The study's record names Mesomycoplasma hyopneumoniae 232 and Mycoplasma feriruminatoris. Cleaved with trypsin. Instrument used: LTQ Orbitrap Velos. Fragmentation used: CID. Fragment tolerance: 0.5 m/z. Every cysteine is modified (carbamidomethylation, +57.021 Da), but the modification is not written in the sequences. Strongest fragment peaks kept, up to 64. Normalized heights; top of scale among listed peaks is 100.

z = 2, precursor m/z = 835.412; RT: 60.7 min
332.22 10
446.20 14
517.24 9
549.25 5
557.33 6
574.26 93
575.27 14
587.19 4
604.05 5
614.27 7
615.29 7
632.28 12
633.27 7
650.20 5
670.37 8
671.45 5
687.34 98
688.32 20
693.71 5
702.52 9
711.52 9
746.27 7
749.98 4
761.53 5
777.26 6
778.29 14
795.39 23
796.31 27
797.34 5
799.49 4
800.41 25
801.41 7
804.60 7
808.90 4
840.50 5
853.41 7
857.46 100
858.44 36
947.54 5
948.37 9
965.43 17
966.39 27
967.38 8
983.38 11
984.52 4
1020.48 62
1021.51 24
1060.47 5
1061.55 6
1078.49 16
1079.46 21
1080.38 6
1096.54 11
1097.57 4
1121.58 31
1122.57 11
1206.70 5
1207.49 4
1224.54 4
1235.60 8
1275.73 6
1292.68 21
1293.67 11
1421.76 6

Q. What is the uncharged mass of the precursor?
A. (m/z − 1.00728) × 2 = 1668.809 Da.

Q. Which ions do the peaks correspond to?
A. 332.22 y4, 446.20 y5, 517.24 y6, 574.26 y7, 687.34 y8, 800.41 y9, 857.46 y10, 1020.48 y11, 1121.58 y12, 1235.60 y13, 1292.68 y14, 1421.76 y15, 711.52 y15^2, 549.25 b5, 650.20 b6, 983.38 b9, 1096.54 b10, 1224.54 b12, 557.33 y7-NH3, 670.37 y8-NH3, 840.50 y10-NH3, 702.52 y15-H2O^2, 632.28 b6-H2O, 795.39 b7-H2O, 796.31 b7-NH3, 853.41 b8-NH3, 965.43 b9-H2O, 966.39 b9-NH3, 1078.49 b10-H2O, 1079.46 b10-NH3, 575.27 y7 iso1, 688.32 y8 iso1, 797.34 b7-NH3 iso1, 801.41 y9 iso1, 858.44 y10 iso1, 967.38 b9-NH3 iso1, 984.52 b9 iso1, 1021.51 y11 iso1, 1080.38 b10-NH3 iso1, 1097.57 b10 iso1, 1122.57 y12 iso1, 1293.67 y14 iso1

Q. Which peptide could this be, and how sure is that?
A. FTEGNTYGIIGANGAGK
Confidence: 0.99

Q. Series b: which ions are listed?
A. b5, b6, b9, b10 and b12.

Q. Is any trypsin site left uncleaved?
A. Missed cleavages: none.

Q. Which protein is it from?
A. ABC transporter ATP binding protein (mhp171, Q601N1, Mesomycoplasma hyopneumoniae), residues 24 to 40.